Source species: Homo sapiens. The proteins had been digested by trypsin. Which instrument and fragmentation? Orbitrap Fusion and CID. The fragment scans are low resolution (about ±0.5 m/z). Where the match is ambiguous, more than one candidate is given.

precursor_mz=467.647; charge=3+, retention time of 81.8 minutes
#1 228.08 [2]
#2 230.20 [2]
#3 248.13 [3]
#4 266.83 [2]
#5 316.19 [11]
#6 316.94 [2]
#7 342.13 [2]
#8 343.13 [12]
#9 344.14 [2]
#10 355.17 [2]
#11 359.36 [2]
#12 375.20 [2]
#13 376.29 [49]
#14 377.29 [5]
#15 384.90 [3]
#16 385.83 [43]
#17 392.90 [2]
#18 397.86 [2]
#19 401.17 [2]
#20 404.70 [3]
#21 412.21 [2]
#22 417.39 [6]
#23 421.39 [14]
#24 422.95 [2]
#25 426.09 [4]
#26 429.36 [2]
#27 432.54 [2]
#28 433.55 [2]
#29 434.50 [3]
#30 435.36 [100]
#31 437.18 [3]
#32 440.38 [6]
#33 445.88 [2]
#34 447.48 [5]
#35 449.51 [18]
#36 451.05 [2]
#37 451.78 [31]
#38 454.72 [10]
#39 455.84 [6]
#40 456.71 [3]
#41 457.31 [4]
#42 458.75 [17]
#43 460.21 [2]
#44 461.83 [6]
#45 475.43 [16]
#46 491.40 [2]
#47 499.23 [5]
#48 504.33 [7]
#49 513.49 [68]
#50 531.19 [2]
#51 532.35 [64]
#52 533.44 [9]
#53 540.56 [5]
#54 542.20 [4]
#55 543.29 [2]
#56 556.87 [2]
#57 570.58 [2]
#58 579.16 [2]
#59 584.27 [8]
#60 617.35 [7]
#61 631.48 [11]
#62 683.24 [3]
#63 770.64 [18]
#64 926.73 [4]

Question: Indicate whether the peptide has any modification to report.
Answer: Yes. Reportable: a TMT 6/10/11-plex tag on the N-terminus, acetylation on K5 and a TMT 6/10/11-plex tag on K9.

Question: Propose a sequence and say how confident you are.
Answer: (+229.16)-ISLGK(+42.01)VGVK(+229.16) 0.99

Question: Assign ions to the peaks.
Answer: 316.19 is y4^2; 343.13 is b1; 376.29 is y1; 377.29 is y1+i; 385.83 is b5^2; 435.36 is b6^2; 454.72 is b7-H2O^2; 457.31 is y2-H2O; 475.43 is y2; 513.49 is b8^2; 532.35 is y3; 533.44 is y3+i; 631.48 is y4; 770.64 is b5; 926.73 is b7

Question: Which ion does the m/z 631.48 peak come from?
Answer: That peak, m/z 631.48, is y4: the last 4 residues (VGVK), charge 1+.

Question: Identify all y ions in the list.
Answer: y1, y2, y3 and y4.